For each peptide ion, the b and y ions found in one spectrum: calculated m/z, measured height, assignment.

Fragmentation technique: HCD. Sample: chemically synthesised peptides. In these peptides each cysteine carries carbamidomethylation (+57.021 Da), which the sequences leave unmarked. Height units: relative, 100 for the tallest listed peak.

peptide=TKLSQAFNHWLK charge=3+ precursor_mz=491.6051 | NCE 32
  mass 147.113; rel 57; id y1
  mass 230.150; rel 59; id b2
  mass 260.197; rel 28; id y2
  mass 279.666; rel 2; id b5++
  mass 292.171; rel 9; id y4++
  mass 343.234; rel 26; id b3
  mass 349.193; rel 4; id y5++
  mass 422.727; rel 8; id y6++
  mass 430.266; rel 6; id b4
  mass 446.276; rel 41; id y3
  mass 458.245; rel 29; id y7++
  mass 514.270; rel 40; id b9++
  mass 522.275; rel 18; id y8++
  mass 558.325; rel 7; id b5
  mass 565.791; rel 86; id y9++
  mass 583.335; rel 27; id y4
  mass 607.309; rel 5; id b10++
  mass 622.333; rel 100; id y10++
  mass 629.362; rel 20; id b6
  mass 663.851; rel 2; id b11++
  mass 686.380; rel 15; id y11++
  mass 697.378; rel 48; id y5
  mass 776.430; rel 2; id b7
  mass 844.446; rel 55; id y6
  mass 890.473; rel 6; id b8
  mass 915.484; rel 75; id y7
  mass 1027.532; rel 15; id b9
  mass 1043.542; rel 11; id y8
  mass 1130.574; rel 17; id y9

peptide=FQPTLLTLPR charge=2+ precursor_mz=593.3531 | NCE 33
  mass 272.172; rel 4; id y2
  mass 276.134; rel 24; id b2
  mass 385.256; rel 3; id y3
  mass 455.790; rel 17; id y8++
  mass 486.303; rel 12; id y4
  mass 599.388; rel 13; id y5
  mass 712.472; rel 14; id y6
  mass 813.519; rel 10; id y7
  mass 910.572; rel 100; id y8

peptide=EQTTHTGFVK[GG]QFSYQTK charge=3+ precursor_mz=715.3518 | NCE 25
  mass 147.113; rel 13; id y1
  mass 248.160; rel 20; id y2
  mass 258.108; rel 20; id b2
  mass 376.219; rel 12; id y3
  mass 451.224; rel 5; id y7++
  mass 460.204; rel 2; id b4
  mass 501.238; rel 3; id b9++
  mass 539.282; rel 20; id y4
  mass 572.293; rel 45; id y8++
  mass 597.263; rel 7; id b5
  mass 621.828; rel 18; id y9++
  mass 622.307; rel 35; id b10++
  mass 626.314; rel 64; id y5
  mass 686.336; rel 8; id b11++
  mass 695.362; rel 5; id y10++
  mass 698.310; rel 13; id b6
  mass 723.872; rel 3; id y11++
  mass 759.870; rel 6; id b12++
  mass 773.383; rel 100; id y6
  mass 774.396; rel 58; id y12++
  mass 842.926; rel 11; id y13++
  mass 893.450; rel 10; id y14++
  mass 901.441; rel 75; id y7
  mass 943.973; rel 35; id y15++
  mass 1001.469; rel 51; id b9
  mass 1143.579; rel 20; id y8
  mass 1243.607; rel 5; id b10